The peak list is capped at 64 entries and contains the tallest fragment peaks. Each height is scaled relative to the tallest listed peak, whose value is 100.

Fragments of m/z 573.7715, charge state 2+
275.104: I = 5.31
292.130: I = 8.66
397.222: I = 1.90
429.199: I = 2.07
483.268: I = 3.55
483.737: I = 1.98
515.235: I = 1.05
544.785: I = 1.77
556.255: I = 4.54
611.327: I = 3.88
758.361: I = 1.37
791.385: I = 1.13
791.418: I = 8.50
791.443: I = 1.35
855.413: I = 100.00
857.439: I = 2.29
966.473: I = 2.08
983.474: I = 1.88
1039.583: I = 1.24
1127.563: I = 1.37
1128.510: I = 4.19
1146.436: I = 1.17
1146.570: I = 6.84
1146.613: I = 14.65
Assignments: y4+ (483.268); y5+ +Q (611.327); y6+ +M(ox) (758.361); y7+ +P (855.413); y8+ +Q (983.474); b2+ +YQ (292.130); y7-CH4SO+ (791.418); b2-NH3+ (275.104)
Top candidate: YQPM(ox)QPNPR
Chance of being right: 0.99
Modifications: oxidation on M4 | Elemental formula: C49H75N15O15S | Calculated monoisotopic mass: 1145.5288 Da | Precursor mass error: -0.3 ppm | Explained intensity: 73% | Bond coverage: 5 of 8 | Source protein: Myeloperoxidase (MPO, A6QPT4) | Species: Bos taurus | Order taken from the database: P6-R9

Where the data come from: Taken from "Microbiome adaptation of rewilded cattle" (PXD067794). The sample comes from Bos taurus. Experimental condition: material: feces; setting: rewilded free-ranging herd, forest and coastal foraging; extract: microbial cell protein, in-gel tryptic digest. The protease here was trypsin. Measurements were performed with timsTOF Pro as the instrument.